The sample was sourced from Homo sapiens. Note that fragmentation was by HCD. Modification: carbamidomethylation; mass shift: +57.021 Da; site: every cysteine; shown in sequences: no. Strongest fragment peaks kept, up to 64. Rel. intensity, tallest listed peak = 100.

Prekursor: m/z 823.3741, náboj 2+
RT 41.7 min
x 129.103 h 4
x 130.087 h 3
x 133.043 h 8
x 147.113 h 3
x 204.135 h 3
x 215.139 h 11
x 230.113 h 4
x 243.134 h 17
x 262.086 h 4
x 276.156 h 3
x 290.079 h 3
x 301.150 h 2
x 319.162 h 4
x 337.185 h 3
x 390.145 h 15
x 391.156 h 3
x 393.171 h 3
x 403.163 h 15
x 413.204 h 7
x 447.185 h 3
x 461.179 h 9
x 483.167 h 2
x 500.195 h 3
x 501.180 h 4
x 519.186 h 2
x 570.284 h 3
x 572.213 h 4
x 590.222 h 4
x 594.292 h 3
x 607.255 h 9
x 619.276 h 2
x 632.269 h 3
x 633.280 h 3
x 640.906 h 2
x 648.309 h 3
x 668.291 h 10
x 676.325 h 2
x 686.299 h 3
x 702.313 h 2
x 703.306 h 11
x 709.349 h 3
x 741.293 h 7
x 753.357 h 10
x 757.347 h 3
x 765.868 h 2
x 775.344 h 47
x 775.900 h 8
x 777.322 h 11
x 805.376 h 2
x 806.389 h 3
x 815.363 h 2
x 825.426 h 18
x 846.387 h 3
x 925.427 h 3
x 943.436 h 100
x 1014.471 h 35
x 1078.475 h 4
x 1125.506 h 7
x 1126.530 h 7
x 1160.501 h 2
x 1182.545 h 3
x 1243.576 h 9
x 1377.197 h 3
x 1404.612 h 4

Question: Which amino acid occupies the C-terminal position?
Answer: K, that is, lysine.

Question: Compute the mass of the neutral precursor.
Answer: 1644.734 Da, the result of (m/z minus 1.00728) times 2.

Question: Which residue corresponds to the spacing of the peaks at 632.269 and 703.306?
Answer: Observed 71.037, residue mass 71.037, matched to alanine (A).

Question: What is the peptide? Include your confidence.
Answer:
- IECTQAPAPASEDEK 99%

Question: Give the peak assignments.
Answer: y1-H2O at 129.10, y1-NH3 at 130.09, immonium C(cam) at 133.04, y1 at 147.11, a2 at 215.14, internal TQ at 230.11, b2 at 243.13, internal CT at 262.09, y2 at 276.16, internal EC at 290.08, internal TQA at 301.15, internal APAP at 337.19, internal CTQ at 390.15, b3 at 403.16, internal CTQA at 461.18, internal PASED at 500.20, internal ECTQ at 519.19, y5-NH3 at 590.22, y5 at 607.26, b5 at 632.27, y13++ at 702.31, b6 at 703.31, y7 at 775.34, y8 at 846.39, y9-H2O at 925.43, y9 at 943.44, y10 at 1014.47, y11-NH3 at 1125.51, b11 at 1126.53, y12 at 1243.58